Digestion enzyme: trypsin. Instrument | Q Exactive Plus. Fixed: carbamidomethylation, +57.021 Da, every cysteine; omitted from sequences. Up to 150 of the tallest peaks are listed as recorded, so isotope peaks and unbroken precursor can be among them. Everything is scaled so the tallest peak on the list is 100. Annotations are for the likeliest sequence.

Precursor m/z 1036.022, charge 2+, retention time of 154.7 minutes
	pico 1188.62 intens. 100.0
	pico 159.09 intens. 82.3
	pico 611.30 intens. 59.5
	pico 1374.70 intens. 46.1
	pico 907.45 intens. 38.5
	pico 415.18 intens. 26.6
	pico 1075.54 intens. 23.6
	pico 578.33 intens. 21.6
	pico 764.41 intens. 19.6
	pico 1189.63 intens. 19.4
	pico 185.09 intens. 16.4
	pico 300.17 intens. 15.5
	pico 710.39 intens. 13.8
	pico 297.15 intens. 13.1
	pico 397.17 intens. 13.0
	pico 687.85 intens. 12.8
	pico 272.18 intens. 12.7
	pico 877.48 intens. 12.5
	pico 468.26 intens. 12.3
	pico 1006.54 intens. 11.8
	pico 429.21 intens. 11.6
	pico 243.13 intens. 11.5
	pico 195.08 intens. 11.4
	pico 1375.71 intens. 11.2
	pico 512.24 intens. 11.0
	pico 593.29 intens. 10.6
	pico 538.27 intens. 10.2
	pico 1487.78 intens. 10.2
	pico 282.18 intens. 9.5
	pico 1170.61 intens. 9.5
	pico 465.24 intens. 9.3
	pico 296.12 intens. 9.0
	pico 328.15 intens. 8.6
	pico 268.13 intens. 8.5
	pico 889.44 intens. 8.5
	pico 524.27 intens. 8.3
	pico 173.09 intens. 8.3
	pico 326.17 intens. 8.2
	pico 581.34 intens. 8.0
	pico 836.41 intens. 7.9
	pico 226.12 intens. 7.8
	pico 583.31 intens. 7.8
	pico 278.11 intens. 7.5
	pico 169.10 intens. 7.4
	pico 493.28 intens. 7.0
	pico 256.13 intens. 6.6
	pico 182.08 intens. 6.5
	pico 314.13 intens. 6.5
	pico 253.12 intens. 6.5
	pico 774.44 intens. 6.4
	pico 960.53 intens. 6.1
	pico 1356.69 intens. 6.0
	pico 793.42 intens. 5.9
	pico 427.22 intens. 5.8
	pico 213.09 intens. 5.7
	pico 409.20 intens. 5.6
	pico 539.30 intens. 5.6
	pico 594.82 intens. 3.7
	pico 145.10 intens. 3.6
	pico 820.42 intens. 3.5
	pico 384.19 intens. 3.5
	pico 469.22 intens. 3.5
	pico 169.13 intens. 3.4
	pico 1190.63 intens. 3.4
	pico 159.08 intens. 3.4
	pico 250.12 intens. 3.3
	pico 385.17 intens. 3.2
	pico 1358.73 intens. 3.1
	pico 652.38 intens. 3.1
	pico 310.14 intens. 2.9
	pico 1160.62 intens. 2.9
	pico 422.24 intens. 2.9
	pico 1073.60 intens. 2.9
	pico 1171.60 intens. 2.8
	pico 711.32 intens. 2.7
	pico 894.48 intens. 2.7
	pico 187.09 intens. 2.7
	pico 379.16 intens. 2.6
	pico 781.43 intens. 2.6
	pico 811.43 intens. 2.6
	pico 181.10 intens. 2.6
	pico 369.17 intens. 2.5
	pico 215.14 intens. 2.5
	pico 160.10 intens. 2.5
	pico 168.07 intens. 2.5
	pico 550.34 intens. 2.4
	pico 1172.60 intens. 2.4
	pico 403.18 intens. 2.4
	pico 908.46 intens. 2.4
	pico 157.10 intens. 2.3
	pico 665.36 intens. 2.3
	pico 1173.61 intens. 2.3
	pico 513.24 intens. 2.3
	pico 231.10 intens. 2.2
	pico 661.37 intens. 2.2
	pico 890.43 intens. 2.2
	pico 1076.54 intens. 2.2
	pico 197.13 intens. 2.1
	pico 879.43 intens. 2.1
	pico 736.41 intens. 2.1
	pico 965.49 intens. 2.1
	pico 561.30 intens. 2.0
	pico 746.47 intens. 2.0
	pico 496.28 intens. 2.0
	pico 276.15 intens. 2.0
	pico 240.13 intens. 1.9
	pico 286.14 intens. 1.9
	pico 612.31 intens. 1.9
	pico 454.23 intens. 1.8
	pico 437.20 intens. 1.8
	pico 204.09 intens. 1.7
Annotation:
mz,ion
1188.62,b12
159.09,imm W
611.30,b6
1374.70,b13
907.45,b9
415.18,b4
1075.54,b11
578.33,internal-PQAPAL
1189.63,b12 iso1
185.09,b2
300.17,internal-LW
710.39,internal-PALWIE
297.15,internal-PQA
397.17,b4-H2O
272.18,internal-LW-CO
468.26,internal-PALW
429.21,internal-WIE
243.13,internal-IE
1375.71,b13 iso1
512.24,b5
593.29,b6-H2O
1487.78,b14
282.18,internal-PAL
1170.61,b12-H2O
465.24,internal-PQAPA
328.15,internal-PTE
268.13,b3-H2O
889.44,b9-H2O
524.27,internal-PTEPV
173.09,internal-TA
326.17,internal-EPV
581.34,internal-PALWI
836.41,b8
226.12,internal-PQ
583.31,a6
169.10,internal-AP
493.28,internal-PVPQA
182.08,y1
253.12,y2
1356.69,b13-H2O
427.22,internal-TEPV
213.09,internal-TE-H2O
145.10,internal-TA-CO
169.13,internal-PV-CO
310.14,internal-PTE-H2O
1160.62,a12
422.24,internal-PVPQ
215.14,internal-IE-CO
160.10,imm W iso1
403.18,internal-ETTA
908.46,b9 iso1
157.10,a2
513.24,b5 iso1
231.10,internal-TE
1076.54,b11 iso1
197.13,internal-PV
240.13,internal-APA
286.14,b3
612.31,b6 iso1
437.20,y4-H2O
Possible identities:
1. SPTEPVPQAPALWIETTAY	secure, 99%
Calculated monoisotopic mass: 2070.0310 Da
Share of listed intensity explained: 77%
Cleavages seen: 13 of 18
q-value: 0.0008
Neutral mass: 2070.029 Da
Termini: one end was not made by the enzyme
Order not shown by the fragments: S1-P2, P7-Q8, P10-A11, E15-T17